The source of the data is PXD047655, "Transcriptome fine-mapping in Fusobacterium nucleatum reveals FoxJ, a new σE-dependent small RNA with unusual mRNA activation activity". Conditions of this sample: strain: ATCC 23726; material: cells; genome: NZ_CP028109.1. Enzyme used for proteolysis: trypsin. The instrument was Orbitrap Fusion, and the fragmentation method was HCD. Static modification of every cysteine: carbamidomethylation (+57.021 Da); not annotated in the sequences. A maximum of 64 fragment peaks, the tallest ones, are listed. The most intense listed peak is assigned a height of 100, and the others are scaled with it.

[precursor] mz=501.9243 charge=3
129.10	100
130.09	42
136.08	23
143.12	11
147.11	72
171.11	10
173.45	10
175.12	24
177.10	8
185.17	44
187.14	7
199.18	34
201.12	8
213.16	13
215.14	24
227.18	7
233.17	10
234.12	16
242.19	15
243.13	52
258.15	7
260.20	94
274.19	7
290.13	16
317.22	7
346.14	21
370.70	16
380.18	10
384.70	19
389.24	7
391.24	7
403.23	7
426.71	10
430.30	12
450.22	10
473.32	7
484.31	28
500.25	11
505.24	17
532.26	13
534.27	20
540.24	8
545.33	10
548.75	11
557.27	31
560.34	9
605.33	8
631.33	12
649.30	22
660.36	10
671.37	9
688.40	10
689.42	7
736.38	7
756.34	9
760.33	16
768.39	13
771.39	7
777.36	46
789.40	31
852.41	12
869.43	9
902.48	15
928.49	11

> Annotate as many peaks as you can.
129.10 is y1-H2O; 130.09 is y1-NH3; 147.11 is y1; 234.12 is a2; 242.19 is y2-H2O; 260.20 is y2; 346.14 is MVD internal; 384.70 is b6^2; 391.24 is y3; 450.22 is b7^2; 532.26 is b4; 548.75 is b9-NH3^2; 557.27 is b9^2; 605.33 is y5; 631.33 is b5; 736.38 is y6; 768.39 is b6

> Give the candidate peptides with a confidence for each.
NFNRVHMVDMIK
Match confidence: confident, 99%
Runners-up: none

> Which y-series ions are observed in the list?
y1, y2, y3, y5 and y6.

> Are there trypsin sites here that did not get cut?
n = 1; after R4.

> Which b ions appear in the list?
b4, b5, b6, b7 and b9.

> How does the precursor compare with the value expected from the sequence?
theoretical_mz=501.9235; error=+1.6 ppm.